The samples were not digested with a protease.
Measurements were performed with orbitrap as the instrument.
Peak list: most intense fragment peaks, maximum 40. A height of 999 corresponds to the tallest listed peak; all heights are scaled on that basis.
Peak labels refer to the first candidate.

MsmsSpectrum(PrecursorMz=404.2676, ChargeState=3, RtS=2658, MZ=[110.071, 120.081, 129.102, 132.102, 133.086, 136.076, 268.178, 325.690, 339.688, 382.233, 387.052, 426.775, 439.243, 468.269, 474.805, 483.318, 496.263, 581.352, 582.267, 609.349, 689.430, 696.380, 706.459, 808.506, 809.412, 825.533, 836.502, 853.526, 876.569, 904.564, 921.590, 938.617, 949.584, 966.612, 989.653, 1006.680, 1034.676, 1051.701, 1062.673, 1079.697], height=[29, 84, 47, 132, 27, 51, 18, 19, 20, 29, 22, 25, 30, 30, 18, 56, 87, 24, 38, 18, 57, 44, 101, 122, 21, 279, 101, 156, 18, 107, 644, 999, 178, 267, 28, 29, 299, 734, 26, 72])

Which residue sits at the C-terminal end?
Leucine or isoleucine (L/I).

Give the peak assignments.
immonium H (110.071) | immonium F (120.081) | y1 (132.102) | b2-NH3 (268.178) | b7-H2O++ (474.805) | b5-NH3 (689.430) | b5 (706.459) | a6 (825.533) | b6-NH3 (836.502) | b6 (853.526) | a7 (938.617) | b7-NH3 (949.584) | b7 (966.612) | a8 (1051.701) | b8-NH3 (1062.673) | b8 (1079.697)

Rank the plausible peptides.
KRKHRFILL (confidence 0.99)

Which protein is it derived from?
Pleckstrin homology domain-containing family O member 2 (PLEKHO2, Q8TD55), residues 79 to 87.

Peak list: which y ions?
y1.

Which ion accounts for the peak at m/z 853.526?
You are looking at b6 at m/z 853.526, which corresponds to the first 6 residues (KRKHRF), charge 1+.